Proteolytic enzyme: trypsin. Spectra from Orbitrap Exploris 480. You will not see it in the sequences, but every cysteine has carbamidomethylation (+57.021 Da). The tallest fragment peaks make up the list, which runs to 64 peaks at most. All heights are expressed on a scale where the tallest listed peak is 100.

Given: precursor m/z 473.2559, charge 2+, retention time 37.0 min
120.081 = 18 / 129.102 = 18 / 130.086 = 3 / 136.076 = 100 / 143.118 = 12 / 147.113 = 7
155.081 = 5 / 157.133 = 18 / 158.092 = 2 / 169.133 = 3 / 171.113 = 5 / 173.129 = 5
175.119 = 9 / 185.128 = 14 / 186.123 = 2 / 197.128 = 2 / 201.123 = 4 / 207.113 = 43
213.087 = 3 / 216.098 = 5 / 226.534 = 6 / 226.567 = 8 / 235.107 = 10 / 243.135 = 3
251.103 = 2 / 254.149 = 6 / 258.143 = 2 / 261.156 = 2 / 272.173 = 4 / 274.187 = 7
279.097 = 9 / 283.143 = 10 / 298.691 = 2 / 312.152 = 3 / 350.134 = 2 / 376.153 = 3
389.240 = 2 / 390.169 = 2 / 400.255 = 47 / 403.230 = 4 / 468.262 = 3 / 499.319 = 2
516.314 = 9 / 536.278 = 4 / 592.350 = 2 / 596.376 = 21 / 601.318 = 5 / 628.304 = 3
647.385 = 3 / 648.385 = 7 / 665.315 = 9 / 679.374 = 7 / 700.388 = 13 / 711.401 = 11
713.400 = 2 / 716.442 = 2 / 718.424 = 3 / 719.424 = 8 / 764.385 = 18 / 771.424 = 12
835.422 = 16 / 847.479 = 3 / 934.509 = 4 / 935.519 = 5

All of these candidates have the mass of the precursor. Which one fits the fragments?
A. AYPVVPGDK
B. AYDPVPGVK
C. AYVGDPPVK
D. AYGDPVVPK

It's B: AYDPVPGVK.

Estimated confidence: near certain
Explained peaks:
m/z 136.076: imm Y
m/z 400.255: y4
m/z 207.113: a2
m/z 596.376: y6
m/z 129.102: y1-H2O
m/z 711.401: y7
m/z 235.107: b2
m/z 279.097: int. YD
m/z 147.113: y1
m/z 254.149: int. VPG
m/z 155.081: int. PG
m/z 130.086: y1-NH3
m/z 376.153: int. YDP
m/z 169.133: int. PV-CO
m/z 213.087: int. DP
m/z 350.134: b3
m/z 197.128: int. PV
m/z 298.691: y6^2
m/z 499.319: y5
m/z 251.103: int. YD-CO